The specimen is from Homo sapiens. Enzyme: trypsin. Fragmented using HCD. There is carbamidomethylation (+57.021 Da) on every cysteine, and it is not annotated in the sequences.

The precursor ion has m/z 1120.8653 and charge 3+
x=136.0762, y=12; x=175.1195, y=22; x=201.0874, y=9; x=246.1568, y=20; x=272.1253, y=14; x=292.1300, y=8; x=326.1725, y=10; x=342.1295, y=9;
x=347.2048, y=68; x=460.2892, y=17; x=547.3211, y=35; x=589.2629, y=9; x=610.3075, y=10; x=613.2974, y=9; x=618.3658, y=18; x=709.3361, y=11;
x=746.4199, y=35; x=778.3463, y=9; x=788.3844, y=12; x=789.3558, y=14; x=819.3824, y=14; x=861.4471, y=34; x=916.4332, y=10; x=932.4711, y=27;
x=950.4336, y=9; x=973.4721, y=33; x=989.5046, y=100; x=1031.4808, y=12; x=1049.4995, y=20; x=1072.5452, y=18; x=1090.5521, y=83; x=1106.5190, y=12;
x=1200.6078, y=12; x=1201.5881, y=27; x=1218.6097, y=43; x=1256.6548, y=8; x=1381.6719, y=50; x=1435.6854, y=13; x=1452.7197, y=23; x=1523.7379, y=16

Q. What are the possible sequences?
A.
  LETTWM[Oxidation]TAVGLSEMAAEAAYQTGADQASITAR (very strong)

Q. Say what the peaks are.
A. 989.5046 = y10, 1090.5521 = y11, 347.2048 = y3, 1381.6719 = y13, 1218.6097 = y12, 547.3211 = y5, 746.4199 = y7, 861.4471 = y8, 1201.5881 = b11-18, 1452.7197 = y14, 175.1195 = y1, 1049.4995 = b9, 246.1568 = y2, 1072.5452 = y11-18, 618.3658 = y6, 460.2892 = y4, 1523.7379 = y15, 272.1253 = int AAE, 1435.6854 = b13, 1106.5190 = b10, 136.0762 = Imm-Y, 1200.6078 = y12-18, 1031.4808 = b9-18, 326.1725 = b3-18, 950.4336 = b8, 778.3463 = b6, 613.2974 = b5-18, 201.0874 = int AE, 292.1300 = int YQ

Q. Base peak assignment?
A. m/z 989.5046, ion y10, the last 10 residues (GADQASITAR), charge 1+.

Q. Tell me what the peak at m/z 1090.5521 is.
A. m/z 1090.5521 is labelled y11, which refers to the last 11 residues (TGADQASITAR), charge 1+.